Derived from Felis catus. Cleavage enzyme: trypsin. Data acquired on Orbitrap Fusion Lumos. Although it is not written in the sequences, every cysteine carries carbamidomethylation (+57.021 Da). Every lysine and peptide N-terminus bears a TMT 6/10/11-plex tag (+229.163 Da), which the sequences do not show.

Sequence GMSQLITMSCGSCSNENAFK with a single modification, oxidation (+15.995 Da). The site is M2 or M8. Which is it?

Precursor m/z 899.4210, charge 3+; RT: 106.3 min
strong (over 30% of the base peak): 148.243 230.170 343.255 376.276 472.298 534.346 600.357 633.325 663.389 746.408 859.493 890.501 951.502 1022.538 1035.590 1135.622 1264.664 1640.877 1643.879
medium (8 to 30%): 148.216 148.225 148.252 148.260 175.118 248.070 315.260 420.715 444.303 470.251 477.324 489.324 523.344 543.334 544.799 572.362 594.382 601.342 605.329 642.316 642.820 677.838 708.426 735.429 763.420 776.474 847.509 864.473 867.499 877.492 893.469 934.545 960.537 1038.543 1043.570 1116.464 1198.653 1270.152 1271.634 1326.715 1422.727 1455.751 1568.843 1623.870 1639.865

b4 at 633.325, b5 at 746.408 and b6 at 859.493: consistent with M8, not with M2. The residue carrying it is M8: GMSQLITM[Oxidation]SCGSCSNENAFK.

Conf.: very high
Fragment ions: 230.170 whole tag; 376.276 y1; 523.344 y2; 594.382 y3; 605.329 a4; 633.325 b4; 708.426 y4; 746.408 b5; 859.493 b6; 951.502 y6; 960.537 b7; 1038.543 y7; 1043.570 b8-CH4SO
Further peaks fit a co-eluting peptide: LEQYTSAIEGTK, 2+, precursor 899.50. Ions: 472.298 b2; 477.324 y2; 534.346 y3; 600.357 b3; 663.389 y4; 763.420 b4; 776.474 y5; 847.509 y6; 864.473 b5; 934.545 y7; 1022.538 b7; 1035.590 y8; 1135.622 b8; 1198.653 y9; 1264.664 b9; 1326.715 y10; 1422.727 b11; 1455.751 y11